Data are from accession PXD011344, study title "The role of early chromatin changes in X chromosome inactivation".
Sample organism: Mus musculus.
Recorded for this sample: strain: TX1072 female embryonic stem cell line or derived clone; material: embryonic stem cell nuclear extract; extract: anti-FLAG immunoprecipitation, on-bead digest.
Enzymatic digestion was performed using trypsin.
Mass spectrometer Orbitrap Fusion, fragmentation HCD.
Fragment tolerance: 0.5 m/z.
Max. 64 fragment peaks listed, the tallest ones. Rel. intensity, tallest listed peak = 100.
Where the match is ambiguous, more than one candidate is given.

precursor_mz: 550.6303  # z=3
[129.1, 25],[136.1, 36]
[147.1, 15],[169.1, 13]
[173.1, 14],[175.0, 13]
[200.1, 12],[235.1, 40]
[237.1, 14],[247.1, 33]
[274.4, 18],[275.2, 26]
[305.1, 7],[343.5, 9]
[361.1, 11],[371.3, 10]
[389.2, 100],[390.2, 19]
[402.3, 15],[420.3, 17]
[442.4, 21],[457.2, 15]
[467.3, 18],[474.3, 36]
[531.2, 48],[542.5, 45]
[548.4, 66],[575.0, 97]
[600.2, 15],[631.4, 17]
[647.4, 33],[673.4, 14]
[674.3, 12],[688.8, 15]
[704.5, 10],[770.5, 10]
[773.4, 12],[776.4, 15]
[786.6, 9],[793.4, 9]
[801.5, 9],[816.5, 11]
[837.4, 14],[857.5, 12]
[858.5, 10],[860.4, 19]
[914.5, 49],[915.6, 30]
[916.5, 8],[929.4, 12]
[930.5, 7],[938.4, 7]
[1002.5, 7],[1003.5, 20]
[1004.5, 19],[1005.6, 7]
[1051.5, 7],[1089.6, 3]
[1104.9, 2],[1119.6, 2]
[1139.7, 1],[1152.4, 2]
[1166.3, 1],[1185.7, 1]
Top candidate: (-17.03)-QYNIPHGPIVGSTRK [0.99]
PTMs: cyclisation to pyroglutamate on the N-terminus
Elemental formula: C74H116N22O21
Calculated monoisotopic mass: 1648.8685 Da
Error: +0.3 ppm
Matched intensity: 56%
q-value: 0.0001
Taxon: Mus musculus
Precursor neutral mass: 1648.869 Da
Stretches of unproven order: Q1-Y2, P8-I9, G11-R14
Labelled peaks: y(1)-H2O (129.1), imm Y (136.1), y(1) (147.1), a(2) (247.1), b(2) (275.2), a(3) (361.1), b(3) (389.2), b(3) M+1 (390.2), y(8)-H2O++ (420.3), y(4)-NH3 or a(4) (474.3), y(5) (548.4), y(11)++ (575.0), y(12)++ (631.4), y(6) (647.4), y(13)++ (688.8), b(7)-NH3 (776.4), b(7) (793.4), y(8) (857.5), y(9) (914.5), y(9) M+1 (915.6), b(9) (1003.5), y(10) (1051.5)